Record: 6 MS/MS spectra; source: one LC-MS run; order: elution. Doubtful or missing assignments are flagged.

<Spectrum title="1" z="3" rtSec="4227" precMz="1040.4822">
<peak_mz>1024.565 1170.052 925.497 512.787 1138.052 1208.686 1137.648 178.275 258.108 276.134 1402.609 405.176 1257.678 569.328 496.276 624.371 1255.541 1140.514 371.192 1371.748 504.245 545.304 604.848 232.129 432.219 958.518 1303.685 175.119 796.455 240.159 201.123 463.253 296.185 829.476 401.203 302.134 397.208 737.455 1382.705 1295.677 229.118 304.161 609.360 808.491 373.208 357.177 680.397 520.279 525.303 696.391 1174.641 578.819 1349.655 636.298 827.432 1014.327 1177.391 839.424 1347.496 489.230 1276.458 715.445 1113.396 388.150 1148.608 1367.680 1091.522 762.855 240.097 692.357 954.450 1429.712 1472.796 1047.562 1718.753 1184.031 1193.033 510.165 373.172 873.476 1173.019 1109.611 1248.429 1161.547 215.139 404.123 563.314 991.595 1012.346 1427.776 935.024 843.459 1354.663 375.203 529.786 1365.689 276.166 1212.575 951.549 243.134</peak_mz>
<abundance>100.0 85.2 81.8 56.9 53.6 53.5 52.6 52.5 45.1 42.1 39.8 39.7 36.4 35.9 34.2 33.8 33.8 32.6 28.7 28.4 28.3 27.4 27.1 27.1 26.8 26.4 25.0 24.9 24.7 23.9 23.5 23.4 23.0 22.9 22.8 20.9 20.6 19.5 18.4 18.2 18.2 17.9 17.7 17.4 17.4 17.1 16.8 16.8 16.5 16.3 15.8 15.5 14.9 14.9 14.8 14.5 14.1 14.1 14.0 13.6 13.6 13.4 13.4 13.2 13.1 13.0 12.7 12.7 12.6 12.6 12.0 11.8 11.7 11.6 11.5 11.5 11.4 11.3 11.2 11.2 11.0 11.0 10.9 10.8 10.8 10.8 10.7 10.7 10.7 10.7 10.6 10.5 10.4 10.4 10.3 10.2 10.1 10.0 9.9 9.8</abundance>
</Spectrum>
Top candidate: VSDVKPAVEVIAYTC(cam)DQC(cam)GYEVFQEVN [99%]
Fragment annotation:
232.129  y2
302.134  b3
357.177  QEV internal
373.208  a4
375.203  VFQ internal
397.208  PAVE internal
401.203  b4
404.123  C(cam)DQ internal
405.176  FQE internal
463.253  b9 2+
489.230  y4
496.276  PAVEV internal
504.245  EVFQ internal
510.165  C(cam)GYE internal
512.787  b10 2+
569.328  b11 2+
604.848  b12 2+
609.360  PAVEVI internal
636.298  y5
796.455  b8
925.497  b9
1024.565  b10
1137.648  b11
1184.031  b21-H2O 2+
1193.033  b21 2+
1208.686  b12
1371.748  b13
1472.796  b14

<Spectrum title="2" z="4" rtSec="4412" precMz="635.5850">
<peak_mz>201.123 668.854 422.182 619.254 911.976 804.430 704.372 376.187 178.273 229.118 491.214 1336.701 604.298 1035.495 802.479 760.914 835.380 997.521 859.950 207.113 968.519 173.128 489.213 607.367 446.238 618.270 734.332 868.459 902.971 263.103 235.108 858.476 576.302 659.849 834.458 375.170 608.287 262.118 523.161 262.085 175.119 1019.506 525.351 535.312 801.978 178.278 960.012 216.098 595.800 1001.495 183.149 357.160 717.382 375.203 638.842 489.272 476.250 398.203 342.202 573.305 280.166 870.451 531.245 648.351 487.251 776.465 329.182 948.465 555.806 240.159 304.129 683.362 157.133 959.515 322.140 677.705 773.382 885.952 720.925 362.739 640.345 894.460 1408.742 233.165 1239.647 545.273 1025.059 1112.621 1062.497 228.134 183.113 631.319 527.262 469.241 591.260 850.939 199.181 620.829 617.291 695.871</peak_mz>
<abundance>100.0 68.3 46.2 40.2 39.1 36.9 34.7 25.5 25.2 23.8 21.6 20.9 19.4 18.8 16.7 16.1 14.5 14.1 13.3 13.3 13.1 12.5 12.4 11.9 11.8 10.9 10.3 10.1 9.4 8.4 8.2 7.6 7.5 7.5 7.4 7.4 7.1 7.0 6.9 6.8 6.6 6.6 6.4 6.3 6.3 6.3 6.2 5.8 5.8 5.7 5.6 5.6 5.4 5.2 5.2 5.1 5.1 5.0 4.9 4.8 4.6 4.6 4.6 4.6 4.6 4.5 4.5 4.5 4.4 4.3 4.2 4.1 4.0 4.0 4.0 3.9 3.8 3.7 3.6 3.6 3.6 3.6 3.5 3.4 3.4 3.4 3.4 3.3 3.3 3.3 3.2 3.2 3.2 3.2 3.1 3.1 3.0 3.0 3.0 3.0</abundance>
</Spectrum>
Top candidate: unassigned

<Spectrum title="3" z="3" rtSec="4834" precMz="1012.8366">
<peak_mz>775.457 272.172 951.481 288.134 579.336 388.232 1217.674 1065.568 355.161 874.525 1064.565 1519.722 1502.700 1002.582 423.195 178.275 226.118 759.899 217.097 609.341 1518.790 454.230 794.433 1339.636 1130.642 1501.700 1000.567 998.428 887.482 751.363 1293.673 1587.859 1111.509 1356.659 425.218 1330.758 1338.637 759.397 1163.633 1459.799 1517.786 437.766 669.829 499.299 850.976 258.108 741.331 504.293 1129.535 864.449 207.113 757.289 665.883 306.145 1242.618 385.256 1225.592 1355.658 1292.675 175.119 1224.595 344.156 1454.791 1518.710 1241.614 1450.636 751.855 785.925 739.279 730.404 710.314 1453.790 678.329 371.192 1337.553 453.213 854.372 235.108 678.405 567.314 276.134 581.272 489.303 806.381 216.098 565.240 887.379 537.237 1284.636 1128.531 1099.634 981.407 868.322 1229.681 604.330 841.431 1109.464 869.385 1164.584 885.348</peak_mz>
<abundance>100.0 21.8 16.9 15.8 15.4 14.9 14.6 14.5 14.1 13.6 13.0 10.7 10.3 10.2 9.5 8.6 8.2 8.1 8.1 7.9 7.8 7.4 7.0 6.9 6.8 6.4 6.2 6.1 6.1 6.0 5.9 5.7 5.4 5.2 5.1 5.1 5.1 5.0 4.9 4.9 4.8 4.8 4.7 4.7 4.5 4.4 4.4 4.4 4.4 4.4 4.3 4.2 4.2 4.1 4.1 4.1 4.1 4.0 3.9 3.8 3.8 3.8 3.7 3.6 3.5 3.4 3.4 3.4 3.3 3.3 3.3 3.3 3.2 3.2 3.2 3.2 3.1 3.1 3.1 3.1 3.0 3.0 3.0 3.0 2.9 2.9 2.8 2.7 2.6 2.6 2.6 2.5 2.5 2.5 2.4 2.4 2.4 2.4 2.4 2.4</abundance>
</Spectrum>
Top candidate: QTEDLYHQLLNYPQEVISIM(ox)DQTIK as its M+1 isotope [80%]; or QTEDLYHQLLN(deam)YPQEVISIM(ox)DQTIK [5%]
Fragment annotation for the first candidate:
489.303  y4
604.330  y5
678.329  b11 2+
751.363  y6
759.397  y13 2+
759.899  y13 2+ isotope
864.449  y7
869.385  b7-H2O
887.482  y8-CH4SO
951.481  y8
998.428  b8-NH3
1000.567  y9-CH4SO
1064.565  y9
1065.568  y9 isotope
1099.634  y10-CH4SO
1111.509  b9-NH3
1128.531  b9
1129.535  b9 isotope
1163.633  y10
1224.595  b10-NH3
1225.592  b10-NH3 isotope
1241.614  b10
1242.618  b10 isotope
1292.675  y11
1293.673  y11 isotope
1338.637  b11-NH3
1339.636  b11-NH3 isotope
1355.658  b11
1356.659  b11 isotope
1453.790  y13-CH4SO
1454.791  y13-CH4SO isotope
1501.700  b12-NH3
1502.700  b12-NH3 isotope
1517.786  y13
1518.710  b12
1518.790  y13 isotope
1519.722  b12 isotope

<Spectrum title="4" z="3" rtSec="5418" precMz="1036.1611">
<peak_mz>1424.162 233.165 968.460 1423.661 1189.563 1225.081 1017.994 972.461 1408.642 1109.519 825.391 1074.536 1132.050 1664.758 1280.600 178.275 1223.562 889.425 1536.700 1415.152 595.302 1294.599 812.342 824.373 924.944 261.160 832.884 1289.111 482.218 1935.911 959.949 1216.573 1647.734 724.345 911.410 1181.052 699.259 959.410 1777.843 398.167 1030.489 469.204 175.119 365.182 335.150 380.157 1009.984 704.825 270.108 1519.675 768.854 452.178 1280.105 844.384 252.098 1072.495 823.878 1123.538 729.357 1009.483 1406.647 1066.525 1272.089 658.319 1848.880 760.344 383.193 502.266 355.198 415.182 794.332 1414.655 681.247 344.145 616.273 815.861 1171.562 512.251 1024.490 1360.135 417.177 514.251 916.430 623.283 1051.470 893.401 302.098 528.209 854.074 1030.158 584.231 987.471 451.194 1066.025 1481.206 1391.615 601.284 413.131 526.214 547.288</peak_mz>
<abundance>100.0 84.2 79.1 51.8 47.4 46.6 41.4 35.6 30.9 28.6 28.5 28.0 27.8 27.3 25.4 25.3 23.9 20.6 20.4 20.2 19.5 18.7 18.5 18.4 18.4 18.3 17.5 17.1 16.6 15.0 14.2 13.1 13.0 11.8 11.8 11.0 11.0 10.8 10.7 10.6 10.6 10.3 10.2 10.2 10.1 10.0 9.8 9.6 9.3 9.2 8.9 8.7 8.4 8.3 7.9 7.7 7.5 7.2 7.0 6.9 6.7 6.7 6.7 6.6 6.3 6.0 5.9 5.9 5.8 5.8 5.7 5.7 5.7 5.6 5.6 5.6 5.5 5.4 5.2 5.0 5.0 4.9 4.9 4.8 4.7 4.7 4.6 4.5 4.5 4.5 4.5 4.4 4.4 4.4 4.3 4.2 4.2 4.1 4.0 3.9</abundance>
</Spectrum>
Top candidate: FLQ(-nh3)GTQADDLVSAIQQNANHFTELFC(cam)R [55%]; or FLQGTQ(-nh3)ADDLVSAIQQNANHFTELFC(cam)R [15%]
The site of the modification is ambiguous.
Fragment annotation for the first candidate:
175.119  y1
233.165  a2
252.098  Q(-nh3)GT-H2O internal
261.160  b2
270.108  Q(-nh3)GT internal
302.098  ADD internal
335.150  y2
344.145  DDL internal
383.193  LQ(-nh3)GT internal
398.167  Q(-nh3)GTQ internal
415.182  ADDL internal
482.218  y3
512.251  b5-H2O
595.302  y4
658.319  b6
704.825  y11 2+
724.345  y5
729.357  b7
760.344  y12-NH3 2+
768.854  y12 2+
823.878  y13-H2O 2+
824.373  y13-NH3 2+
825.391  y6
832.884  y13 2+
844.384  b8
889.425  y14 2+
916.430  y15-NH3 2+
924.944  y15 2+
959.410  b9
959.949  y16-NH3 2+
968.460  y16 2+
972.461  y7
1009.483  y17-NH3 2+
1009.984  y17-NH3 2+ isotope
1017.994  y17 2+
1030.158  prec-H2O 3+
1030.489  prec-NH3 3+
1066.025  y18-NH3 2+
1066.525  y18-NH3 2+ isotope
1072.495  b10
1074.536  y18 2+
1109.519  y8
1123.538  y19-NH3 2+
1132.050  y19 2+
1171.562  b11
1181.052  y20-NH3 2+
1189.563  y20 2+
1216.573  y21-NH3 2+
1223.562  y9
1225.081  y21 2+
1280.105  y22-H2O 2+
1280.600  y22-NH3 2+
1289.111  y22 2+
1294.599  y10
1391.615  y11-NH3
1408.642  y11
1414.655  y25-H2O 2+
1415.152  y25-NH3 2+
1423.661  y25 2+
1424.162  y25 2+ isotope
1519.675  y12-NH3
1536.700  y12
1647.734  y13-NH3
1664.758  y13
1777.843  y14
1848.880  y15
1935.911  y16

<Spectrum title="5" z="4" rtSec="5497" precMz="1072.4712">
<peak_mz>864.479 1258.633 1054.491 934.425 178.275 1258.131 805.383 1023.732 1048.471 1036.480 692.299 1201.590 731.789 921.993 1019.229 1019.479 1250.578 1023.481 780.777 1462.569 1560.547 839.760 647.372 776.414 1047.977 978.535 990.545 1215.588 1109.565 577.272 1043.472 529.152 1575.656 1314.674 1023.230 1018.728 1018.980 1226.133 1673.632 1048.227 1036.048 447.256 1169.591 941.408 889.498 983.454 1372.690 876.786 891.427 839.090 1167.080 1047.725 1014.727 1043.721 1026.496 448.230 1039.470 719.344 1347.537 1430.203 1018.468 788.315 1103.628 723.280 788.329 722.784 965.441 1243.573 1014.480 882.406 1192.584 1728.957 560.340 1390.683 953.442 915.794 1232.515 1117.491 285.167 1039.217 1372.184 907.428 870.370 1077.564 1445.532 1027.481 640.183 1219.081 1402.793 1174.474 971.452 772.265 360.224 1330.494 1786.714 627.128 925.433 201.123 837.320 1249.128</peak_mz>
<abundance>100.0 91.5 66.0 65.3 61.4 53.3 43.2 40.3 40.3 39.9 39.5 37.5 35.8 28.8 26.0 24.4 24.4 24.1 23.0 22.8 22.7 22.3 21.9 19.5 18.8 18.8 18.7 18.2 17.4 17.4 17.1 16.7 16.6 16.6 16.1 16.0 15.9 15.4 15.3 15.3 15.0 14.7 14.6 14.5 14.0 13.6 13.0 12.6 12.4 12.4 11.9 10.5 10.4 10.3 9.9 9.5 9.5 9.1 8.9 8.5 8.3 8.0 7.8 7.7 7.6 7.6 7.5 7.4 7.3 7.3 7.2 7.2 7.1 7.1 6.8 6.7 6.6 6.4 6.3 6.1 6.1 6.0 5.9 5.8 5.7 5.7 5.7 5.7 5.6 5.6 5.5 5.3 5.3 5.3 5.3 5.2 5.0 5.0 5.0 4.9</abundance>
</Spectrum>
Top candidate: RQYEDLENS(ph)DDDLLS(ph)DM(ox)DIDPLREELTLESLSNVK as its M+1 isotope [99%]
Fragment annotation:
201.123  SL internal
285.167  b2
360.224  y3
447.256  y4
448.230  b3
560.340  y5
577.272  b4
647.372  y6
692.299  b5
731.789  b12-H3PO4 2+
772.265  b12-NH3 2+
776.414  y7
780.777  b12 2+
788.329  b13-H3PO4 2+
805.383  b6
837.320  b13 2+
864.479  y15 2+
889.498  y8
921.993  y16 2+
934.425  b7
978.535  y17 2+
990.545  y9
1018.728  b24 3+
1036.048  y18 2+
1047.725  prec-H3PO4 4+
1047.977  prec-H3PO4 4+ isotope
1048.227  prec-H3PO4 4+ 2nd isotope
1048.471  b8
1077.564  y19-CH4SO 2+
1103.628  y10
1109.565  y19 2+
1117.491  b9-H3PO4
1167.080  y20 2+
1201.590  y21-H3PO4 2+
1232.515  b10-H3PO4
1250.578  y21 2+
1258.131  y22-H3PO4 2+
1258.633  y22-H3PO4 2+ isotope
1314.674  y23-H3PO4 2+
1330.494  b10
1347.537  b11-H3PO4
1372.184  y24-H3PO4 2+
1372.690  y24-H3PO4 2+ isotope
1445.532  b11
1462.569  b12-H3PO4
1560.547  b12
1575.656  b13-H3PO4
1673.632  b13
1786.714  b14

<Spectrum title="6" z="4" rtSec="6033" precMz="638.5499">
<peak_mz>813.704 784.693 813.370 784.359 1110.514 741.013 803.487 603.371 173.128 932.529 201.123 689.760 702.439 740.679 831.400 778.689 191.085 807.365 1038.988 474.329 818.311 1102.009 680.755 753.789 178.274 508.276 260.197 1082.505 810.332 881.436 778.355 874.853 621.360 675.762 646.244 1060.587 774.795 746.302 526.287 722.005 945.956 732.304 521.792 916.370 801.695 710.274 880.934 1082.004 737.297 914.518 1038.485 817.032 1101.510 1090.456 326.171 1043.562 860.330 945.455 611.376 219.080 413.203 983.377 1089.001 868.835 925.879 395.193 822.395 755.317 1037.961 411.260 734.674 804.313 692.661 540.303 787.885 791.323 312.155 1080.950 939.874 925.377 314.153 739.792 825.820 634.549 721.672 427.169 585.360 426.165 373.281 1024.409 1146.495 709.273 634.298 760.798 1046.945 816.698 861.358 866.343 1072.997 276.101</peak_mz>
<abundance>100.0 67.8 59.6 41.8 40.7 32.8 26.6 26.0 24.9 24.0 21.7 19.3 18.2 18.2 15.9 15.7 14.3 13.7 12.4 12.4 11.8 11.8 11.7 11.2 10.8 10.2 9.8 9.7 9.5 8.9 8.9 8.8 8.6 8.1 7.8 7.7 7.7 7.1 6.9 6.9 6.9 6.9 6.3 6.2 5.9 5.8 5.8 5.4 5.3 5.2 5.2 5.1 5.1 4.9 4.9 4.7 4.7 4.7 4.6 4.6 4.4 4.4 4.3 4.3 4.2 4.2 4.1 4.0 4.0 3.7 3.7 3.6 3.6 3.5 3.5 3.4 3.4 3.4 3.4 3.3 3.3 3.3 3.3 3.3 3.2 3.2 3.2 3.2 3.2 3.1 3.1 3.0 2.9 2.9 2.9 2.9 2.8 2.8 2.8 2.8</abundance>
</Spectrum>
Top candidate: ISMGSGEEVSFESLQETVETLLK, carrying a calcium ion in place of two protons (+37.947 Da) at an undetermined site [90%]
Fragment annotation:
173.128  a2
201.123  b2
260.197  y2
276.101  SMG internal
314.153  b3-H2O
373.281  y3
474.329  y4
521.792  y9-H2O 2+
585.360  y5-H2O
603.371  y5
634.298  prec-NH3 4+
634.549  prec-NH3 4+ isotope
702.439  y6
787.885  y13 2+
791.323  b8
803.487  y7
822.395  y14-H2O 2+
831.400  y14 2+
880.934  y15 2+
881.436  y15 2+ isotope
914.518  y8-H2O
932.529  y8
945.455  y16 2+
945.956  y16 2+ isotope
1038.485  y18 2+
1038.988  y18 2+ isotope
1043.562  y9-NH3
1060.587  y9
1072.997  y19-H2O 2+
1082.004  y19 2+
1082.505  y19 2+ isotope
1101.510  y20-H2O 2+
1102.009  y20-NH3 2+
1110.514  y20 2+

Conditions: The material is from Saccharomyces cerevisiae. Crosslinking mass spectrometry was used to check the 3D organisation of the phosphorylated MCM2-7 double hexamer bound to Sld3-Sld7, especially the flexible Sld3/7 regions, in support of cryo-EM models. A single BS3-crosslinked preparation was digested and fractionated by size exclusion chromatography, and each fraction was analysed by LC-MS/MS, with some fractions injected twice. The sample: run type: fraction series; material: purified MCM2-7 double hexamer-Sld3/Sld7 protein complex; treatment: BS3 crosslinking; dose: 5 mM BS3; extract: tryptic peptides, size exclusion enriched crosslinked peptides; fraction: SEC fraction 7. Digestion enzyme: trypsin. Measured on Orbitrap Fusion Lumos.